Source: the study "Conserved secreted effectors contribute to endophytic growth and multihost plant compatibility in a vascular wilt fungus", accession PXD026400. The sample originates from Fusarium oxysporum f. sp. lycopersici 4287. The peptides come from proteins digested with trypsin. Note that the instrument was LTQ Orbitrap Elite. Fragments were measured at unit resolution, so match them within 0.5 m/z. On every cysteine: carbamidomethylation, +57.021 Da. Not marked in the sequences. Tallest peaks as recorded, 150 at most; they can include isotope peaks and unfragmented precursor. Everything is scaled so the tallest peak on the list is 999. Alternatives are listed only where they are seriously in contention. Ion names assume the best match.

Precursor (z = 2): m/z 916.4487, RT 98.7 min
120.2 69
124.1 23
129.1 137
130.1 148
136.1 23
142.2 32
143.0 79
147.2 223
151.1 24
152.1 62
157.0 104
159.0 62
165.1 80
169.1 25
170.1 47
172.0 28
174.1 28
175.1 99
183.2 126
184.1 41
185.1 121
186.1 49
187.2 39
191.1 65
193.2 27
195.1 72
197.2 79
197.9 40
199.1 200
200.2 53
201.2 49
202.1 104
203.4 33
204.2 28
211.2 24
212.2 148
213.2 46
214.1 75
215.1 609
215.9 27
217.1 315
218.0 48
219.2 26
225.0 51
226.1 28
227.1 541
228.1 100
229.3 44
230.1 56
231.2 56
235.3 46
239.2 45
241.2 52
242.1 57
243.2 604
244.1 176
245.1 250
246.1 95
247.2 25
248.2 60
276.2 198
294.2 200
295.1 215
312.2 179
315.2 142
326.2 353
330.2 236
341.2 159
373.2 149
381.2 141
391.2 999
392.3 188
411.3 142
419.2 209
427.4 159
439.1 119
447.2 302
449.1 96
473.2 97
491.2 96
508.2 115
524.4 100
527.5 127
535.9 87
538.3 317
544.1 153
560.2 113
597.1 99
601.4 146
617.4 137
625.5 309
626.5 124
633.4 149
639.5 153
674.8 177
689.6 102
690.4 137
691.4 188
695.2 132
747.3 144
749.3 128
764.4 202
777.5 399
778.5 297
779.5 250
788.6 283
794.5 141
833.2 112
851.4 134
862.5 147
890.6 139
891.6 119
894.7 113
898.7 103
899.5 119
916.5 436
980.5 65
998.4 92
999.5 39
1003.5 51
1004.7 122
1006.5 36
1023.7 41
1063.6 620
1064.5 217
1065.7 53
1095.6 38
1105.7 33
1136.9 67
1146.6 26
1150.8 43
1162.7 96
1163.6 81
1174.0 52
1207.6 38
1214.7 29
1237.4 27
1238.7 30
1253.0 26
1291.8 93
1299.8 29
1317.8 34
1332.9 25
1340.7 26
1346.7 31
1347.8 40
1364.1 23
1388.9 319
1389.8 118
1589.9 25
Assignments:
147.2  y1 +K
294.2  y2 +F
391.2  y3 +P
538.3  y4 +F
625.5  y5 +S
1063.6  y8 +FQY
1162.7  y9 +V
1388.9  y11 +PE
695.2  y11(2+)
1589.9  y13 +SN
243.2  b2 +LE
330.2  b3 +S
1207.6  b10
129.1  y1-18
130.1  y1-17
276.2  y2-18
373.2  y3-18
312.2  b3-18
524.4  b5-17
215.1  a2
899.5  b8-17 or y7-17
120.2  immonium F
136.1  immonium Y
392.3  y3 isotope
626.5  y5 isotope
1064.5  y8 isotope
1163.6  y9 isotope
1389.8  y11 isotope
Proposed peptides:
- LESNPEVFQYSFPFK	firm, 99%
Calculated monoisotopic mass: 1830.8829 Da
Bonds covered: 10 of 14
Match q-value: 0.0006
Protein match: Yeast cell wall synthesis Kre9/Knh1-like N-terminal domain-containing protein (FOXG_00636, A0A0J9U9I9)
Protein's organism: Fusarium oxysporum
Observed mass: 1830.883 Da
Residues whose order the peaks leave open: L1-E2, P5-E6, F8-Y10